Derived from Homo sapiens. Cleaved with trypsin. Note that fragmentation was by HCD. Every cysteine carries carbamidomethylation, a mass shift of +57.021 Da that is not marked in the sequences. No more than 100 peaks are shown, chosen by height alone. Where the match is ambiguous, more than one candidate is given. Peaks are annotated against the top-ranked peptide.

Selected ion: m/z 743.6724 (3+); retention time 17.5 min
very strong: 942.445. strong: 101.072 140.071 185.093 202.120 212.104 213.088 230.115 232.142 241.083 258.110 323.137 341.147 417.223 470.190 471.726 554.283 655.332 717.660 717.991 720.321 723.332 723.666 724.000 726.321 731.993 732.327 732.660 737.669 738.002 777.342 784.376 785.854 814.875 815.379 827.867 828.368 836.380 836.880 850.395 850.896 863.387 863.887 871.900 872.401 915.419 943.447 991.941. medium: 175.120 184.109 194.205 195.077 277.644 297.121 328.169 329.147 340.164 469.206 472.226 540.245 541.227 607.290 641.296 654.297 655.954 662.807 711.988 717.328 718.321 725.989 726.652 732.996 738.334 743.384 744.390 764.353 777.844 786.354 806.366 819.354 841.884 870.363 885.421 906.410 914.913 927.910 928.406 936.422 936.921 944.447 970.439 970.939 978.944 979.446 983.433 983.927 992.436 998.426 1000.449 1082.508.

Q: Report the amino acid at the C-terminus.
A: That is arginine (R).

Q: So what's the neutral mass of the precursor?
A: 2227.995 Da, from (m/z − 1.00728) × 3.

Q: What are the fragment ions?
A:
mz,ion
175.120,y1 +R
232.142,y2 +G
417.223,y4 +GQ
554.283,y5 +H
277.644,y5^2+
655.332,y6 +T
328.169,y6^2+
784.376,y7 +E
885.421,y8 +T
942.445,y9 +G
471.726,y9^2+
607.290,y11^2+ +NR[Deamidated]
785.854,y14^2+ +NDQ
836.380,y15^2+ +T
871.900,y16^2+ +A
936.422,y17^2+ +E
1000.449,y18^2+ +Q
230.115,b2 +QT
1082.508,y10-17
662.807,y12-17^2+
720.321,y13-17^2+
777.342,y14-17^2+
827.867,y15-17^2+
863.387,y16-17^2+
927.910,y17-17^2+
991.941,y18-17^2+
212.104,b2-18
213.088,b2-17
340.164,b3-18
341.147,b3-17
469.206,b4-18
470.190,b4-17
540.245,b5-18
541.227,b5-17
641.296,b6-18
870.363,b8-18
998.426,b9-18
101.072,a1
202.120,a2
737.669,parent-18^3+
258.110,internal QE
329.147,internal QEA
472.226,y9^2+ M+1
738.002,parent-18^3+ M+1
738.334,parent-18^3+ M+2
777.844,y14-17^2+ M+1
786.354,y14^2+ M+1
828.368,y15-17^2+ M+1
836.880,y15^2+ M+1
863.887,y16-17^2+ M+1
872.401,y16^2+ M+1
928.406,y17-17^2+ M+1
936.921,y17^2+ M+1
943.447,y9 M+1
944.447,y9 M+2
992.436,y18-17^2+ M+1

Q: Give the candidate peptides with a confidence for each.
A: QTQEATNDQNR[Deamidated]GTETHGQGR (almost certain, 98%)

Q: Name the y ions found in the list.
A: y1, y2, y4, y5, y6, y7, y8, y9, y11, y14, y15, y16, y17 and y18.